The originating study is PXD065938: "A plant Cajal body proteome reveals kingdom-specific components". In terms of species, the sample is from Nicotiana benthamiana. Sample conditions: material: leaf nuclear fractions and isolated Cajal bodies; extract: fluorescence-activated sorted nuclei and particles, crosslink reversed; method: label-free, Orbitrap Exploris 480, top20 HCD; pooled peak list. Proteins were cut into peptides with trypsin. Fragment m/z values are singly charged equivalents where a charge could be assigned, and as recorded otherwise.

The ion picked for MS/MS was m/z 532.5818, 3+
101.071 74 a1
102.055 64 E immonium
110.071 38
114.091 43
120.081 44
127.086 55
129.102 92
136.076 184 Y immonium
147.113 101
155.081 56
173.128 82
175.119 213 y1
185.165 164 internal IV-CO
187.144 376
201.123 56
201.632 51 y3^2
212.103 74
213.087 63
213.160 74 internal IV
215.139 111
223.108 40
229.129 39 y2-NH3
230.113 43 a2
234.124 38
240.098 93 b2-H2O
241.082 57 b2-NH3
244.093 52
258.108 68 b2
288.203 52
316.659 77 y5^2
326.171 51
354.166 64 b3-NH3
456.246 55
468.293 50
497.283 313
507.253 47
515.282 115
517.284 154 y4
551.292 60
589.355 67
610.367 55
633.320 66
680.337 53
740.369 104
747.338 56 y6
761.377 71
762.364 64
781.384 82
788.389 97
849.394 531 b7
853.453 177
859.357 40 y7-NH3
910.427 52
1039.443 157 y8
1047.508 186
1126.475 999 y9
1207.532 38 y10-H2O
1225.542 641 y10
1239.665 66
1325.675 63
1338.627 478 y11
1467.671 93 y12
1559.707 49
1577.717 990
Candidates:
  QEIVSYEDDDRAR | firm, 99%
Monoisotopic mass: 1594.7223 Da
Matched intensity: 51%
Bond coverage: 10 of 12
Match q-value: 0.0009
Measured neutral mass: 1594.724 Da
Order not shown by the fragments: Y6-E7, R11-A12